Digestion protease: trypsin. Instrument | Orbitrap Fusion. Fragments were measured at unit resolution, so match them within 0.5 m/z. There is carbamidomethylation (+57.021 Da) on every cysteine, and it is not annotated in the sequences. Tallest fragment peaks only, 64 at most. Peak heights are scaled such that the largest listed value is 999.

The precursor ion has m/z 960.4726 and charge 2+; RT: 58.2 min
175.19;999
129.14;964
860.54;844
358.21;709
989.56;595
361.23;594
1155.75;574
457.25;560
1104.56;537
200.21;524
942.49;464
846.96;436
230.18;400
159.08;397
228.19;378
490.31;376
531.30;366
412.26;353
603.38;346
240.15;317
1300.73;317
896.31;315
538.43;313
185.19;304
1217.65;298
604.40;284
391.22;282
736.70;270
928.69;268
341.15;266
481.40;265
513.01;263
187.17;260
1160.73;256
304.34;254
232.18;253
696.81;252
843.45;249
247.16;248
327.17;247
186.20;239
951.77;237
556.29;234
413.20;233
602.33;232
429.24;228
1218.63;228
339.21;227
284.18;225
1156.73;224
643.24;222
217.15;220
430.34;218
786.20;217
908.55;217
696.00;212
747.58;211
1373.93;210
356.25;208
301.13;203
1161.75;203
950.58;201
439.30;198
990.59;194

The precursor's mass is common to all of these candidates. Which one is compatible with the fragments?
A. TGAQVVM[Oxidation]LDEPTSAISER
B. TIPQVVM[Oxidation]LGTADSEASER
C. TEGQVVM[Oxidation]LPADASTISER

It's A: TGAQVVM[Oxidation]LDEPTSAISER. Matched b and y ions by option: 12 for A, 3 for B and 3 for C.

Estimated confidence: 0.99
What each peak is: 159.08 (b2), 175.19 (y1), 230.18 (b3), 304.34 (y2), 341.15 (b4-NH3), 358.21 (b4), 391.22 (y3), 429.24 (a5), 439.30 (b5-H2O), 457.25 (b5), 538.43 (b6-H2O), 556.29 (b6), 843.45 (y8-NH3), 860.54 (y8), 951.77 (precursor-H2O++), 989.56 (y9), 990.59 (y9 M+1), 1104.56 (y10), 1217.65 (y11), 1218.63 (y11 M+1)